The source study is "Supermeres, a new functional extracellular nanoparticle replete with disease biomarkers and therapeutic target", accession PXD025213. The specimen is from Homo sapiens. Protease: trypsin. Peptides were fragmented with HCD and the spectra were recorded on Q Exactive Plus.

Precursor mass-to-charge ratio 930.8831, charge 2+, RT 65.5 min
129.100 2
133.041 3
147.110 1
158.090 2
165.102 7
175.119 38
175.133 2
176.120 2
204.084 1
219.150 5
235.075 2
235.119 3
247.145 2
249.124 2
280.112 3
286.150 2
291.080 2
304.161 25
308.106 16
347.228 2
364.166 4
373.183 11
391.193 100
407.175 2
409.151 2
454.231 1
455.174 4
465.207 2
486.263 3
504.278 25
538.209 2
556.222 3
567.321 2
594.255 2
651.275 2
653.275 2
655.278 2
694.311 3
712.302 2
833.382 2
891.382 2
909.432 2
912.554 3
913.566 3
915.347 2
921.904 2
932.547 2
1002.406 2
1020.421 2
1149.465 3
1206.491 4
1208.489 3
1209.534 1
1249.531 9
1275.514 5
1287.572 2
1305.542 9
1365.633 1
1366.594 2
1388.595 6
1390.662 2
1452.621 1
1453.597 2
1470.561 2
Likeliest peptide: FC[+57.0215]FTPHTEEGC[+47.9847]LSER
Estimated confidence: high, 90%
Mass error: +3.3 ppm
Bonds covered: 12 of 14
Protein match: Fatty acid synthase (FASN, P49327)
Location: 1117-1131
Taxon: Homo sapiens
Precursor neutral mass: 1859.752 Da
Residues whose order the peaks leave open: F1-C2, H6-T7
Fragment annotation:
y1 175.119
y2 304.161
y3 391.193
y4 504.278
y5 655.278
y6 712.302
y10 1208.489
y11 1305.542
b2 308.106
b3 455.174
b4 556.222
b5 653.275
b7 891.382
b8 1020.421
b9 1149.465
b10 1206.491
b12 1470.561
y1-NH3 158.090
y2-H2O 286.150
y3-H2O 373.183
y4-H2O 486.263
b4-H2O 538.209
b8-H2O 1002.406
a2 280.112
int(PH) 235.119
int(FT) 249.124
int(C[+57.0215]FT) 409.151
int(PHTE) 465.207
int(PHTEE) 594.255
int(PHTEEG) 651.275